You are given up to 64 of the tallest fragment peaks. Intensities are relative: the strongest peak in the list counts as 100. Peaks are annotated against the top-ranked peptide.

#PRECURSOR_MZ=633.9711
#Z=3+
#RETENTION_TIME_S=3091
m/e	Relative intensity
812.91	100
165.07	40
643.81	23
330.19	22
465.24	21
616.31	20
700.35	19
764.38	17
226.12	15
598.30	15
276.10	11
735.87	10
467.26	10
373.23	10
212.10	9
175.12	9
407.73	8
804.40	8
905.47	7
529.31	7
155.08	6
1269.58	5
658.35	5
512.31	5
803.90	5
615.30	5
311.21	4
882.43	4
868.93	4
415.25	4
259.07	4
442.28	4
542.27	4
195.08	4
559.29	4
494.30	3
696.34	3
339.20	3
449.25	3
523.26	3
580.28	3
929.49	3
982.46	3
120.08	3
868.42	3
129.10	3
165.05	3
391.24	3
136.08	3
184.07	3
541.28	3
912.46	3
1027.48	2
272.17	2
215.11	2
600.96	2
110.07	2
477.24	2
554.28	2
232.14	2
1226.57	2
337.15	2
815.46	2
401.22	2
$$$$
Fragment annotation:
- 175.12: y1 +R
- 232.14: y2 +G
- 442.28: y4 +PL
- 529.31: y5 +S
- 658.35: y6 +E
- 407.73: y7 2+ +R
- 929.49: y8 +D
- 465.24: y8 2+
- 615.30: y12 2+
- 643.81: y13 2+ +G
- 700.35: y14 2+ +L
- 735.87: y15 2+ +A
- 764.38: y16 2+ +G
- 812.91: y17 2+ +P
- 542.27: y17 3+
- 276.10: b2 +M(+15.99)Q
- 215.11: y2-NH3
- 912.46: y8-NH3
- 1027.48: y9-NH3
- 1269.58: y13-NH3
- 803.90: y17-H2O 2+
- 804.40: y17-NH3 2+
- 868.42: y18-NH3 2+
- 212.10: b2-CH4SO
- 259.07: b2-NH3
- 155.08: internal-PG
- 226.12: internal-QP
- 339.20: internal-PGAL
- 868.93: y18-NH3 2+ iso1
Rank 1: M(+15.99)QPGALGGGADDRESPLGR
Confidence: 99%
Modified residues: oxidation on M1 | Elemental formula: C76H126N26O29S | Calculated monoisotopic mass: 1898.8905 Da | Precursor error: +0.5 ppm | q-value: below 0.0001 | Taxon: Mycobacterium tuberculosis | Measured neutral mass: 1898.891 Da | Residues whose order the peaks leave open: M1-Q2, G8-D11, P16-L17

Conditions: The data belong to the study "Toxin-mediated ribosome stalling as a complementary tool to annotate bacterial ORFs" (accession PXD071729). Sample species: Mycobacterium tuberculosis H37Rv. Proteins were proteolysed with trypsin. The peptides were measured on Orbitrap Eclipse.